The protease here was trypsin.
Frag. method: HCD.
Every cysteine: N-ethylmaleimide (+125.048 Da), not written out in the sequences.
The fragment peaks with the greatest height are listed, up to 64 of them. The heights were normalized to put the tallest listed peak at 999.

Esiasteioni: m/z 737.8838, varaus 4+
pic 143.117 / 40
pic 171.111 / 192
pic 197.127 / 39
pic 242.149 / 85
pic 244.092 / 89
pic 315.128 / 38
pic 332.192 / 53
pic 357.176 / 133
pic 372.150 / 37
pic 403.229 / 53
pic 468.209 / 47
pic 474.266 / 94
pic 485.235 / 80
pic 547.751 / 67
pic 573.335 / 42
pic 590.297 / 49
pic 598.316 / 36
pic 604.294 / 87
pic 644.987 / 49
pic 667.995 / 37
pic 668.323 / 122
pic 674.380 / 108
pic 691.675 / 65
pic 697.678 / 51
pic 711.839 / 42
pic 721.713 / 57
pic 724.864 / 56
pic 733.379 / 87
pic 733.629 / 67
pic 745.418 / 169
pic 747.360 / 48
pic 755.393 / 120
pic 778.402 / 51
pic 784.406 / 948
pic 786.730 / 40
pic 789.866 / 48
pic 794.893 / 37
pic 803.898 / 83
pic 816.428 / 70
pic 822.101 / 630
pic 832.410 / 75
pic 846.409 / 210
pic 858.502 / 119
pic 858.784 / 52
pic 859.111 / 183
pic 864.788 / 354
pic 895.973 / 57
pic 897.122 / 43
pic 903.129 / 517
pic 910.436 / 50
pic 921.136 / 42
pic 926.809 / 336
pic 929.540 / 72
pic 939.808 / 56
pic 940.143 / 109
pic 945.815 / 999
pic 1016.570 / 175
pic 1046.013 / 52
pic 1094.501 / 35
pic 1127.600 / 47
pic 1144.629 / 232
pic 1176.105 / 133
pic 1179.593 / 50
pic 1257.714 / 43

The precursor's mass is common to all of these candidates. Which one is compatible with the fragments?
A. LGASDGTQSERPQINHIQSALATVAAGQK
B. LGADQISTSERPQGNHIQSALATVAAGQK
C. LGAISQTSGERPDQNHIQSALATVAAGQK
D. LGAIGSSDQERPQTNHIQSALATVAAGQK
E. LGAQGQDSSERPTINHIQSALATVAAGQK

B: LGADQISTSERPQGNHIQSALATVAAGQK. b and y ions that find a matching peak: 20 for A, 30 for B, 20 for C, 20 for D and 20 for E.

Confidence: secure, 99%
Annotated peaks:
| m/z | ion |
|---|---|
| 945.82 | y28+++ |
| 784.41 | y23+++ |
| 822.10 | y24+++ |
| 903.13 | y26+++ |
| 864.79 | y25+++ |
| 926.81 | y27+++ |
| 1144.63 | y12+ |
| 846.41 | b16++ |
| 171.11 | b2+ |
| 1016.57 | y11+ |
| 745.42 | y8+ |
| 1176.11 | y23++ |
| 357.18 | b4+ |
| 668.32 | b7-NH3+ |
| 755.39 | y22+++ |
| 858.50 | y9+ |
| 674.38 | y7+ |
| 474.27 | y5+ |
| 244.09 | int DQ |
| 733.38 | p-H2O++++ |
| 242.15 | b3+ |
| 485.24 | b5+ |
| 929.54 | y10+ |
| 733.63 | p-NH3++++ |
| 895.97 | y18++ |
| 721.71 | y21+++ |
| 332.19 | y3+ |
| 403.23 | y4+ |
| 1046.01 | b20++ |
| 697.68 | b20+++ |
| 1179.59 | b23-H2O++ |
| 644.99 | b18+++ |
| 468.21 | b5-NH3+ |
| 1127.60 | y12-NH3+ |
| 1257.71 | y13+ |
| 573.34 | y6+ |
| 143.12 | a2+ |
| 315.13 | int ADQ |
| 372.15 | int GADQ |
| 598.32 | b6+ |